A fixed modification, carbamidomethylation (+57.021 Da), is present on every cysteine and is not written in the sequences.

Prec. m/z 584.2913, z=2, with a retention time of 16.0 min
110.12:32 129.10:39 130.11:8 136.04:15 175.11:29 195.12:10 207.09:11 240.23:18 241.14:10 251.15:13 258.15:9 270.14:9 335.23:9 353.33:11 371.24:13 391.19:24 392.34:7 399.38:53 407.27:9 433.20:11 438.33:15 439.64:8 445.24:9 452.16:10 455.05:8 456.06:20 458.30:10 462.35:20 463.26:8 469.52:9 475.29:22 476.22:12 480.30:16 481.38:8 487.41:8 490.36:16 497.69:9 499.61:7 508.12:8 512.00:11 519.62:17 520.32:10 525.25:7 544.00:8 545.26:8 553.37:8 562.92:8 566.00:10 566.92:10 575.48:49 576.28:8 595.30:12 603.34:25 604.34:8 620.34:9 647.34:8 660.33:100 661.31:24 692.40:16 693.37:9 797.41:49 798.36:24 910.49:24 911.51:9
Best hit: EKLHGPDSER
Match confidence: firm, 99%
Modifications: none; Monoisotopic mass: 1166.5680 Da; Bonds covered: 6 of 9; Organism: Mus musculus; Stretches of unproven order: E1-K2, P6-D7, S8-E9
What each peak is:
imm H 110.12
y1 175.11
b2-H2O 240.23
b2 258.15
b3-H2O 353.33
b3 371.24
y3 391.19
y3 isotope 392.34
y7++ 399.38
a4 480.30
b4-H2O 490.36
parent-H2O++ 575.48
y5 603.34
y5 isotope 604.34
y6 660.33
y6 isotope 661.31
y7 797.41
y7 isotope 798.36
y8 910.49
y8 isotope 911.51

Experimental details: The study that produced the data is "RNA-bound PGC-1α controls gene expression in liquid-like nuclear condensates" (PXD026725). The analysed material came from Mus musculus. The enzyme used for digestion was trypsin. Fragment m/z values are accurate only to about 0.5.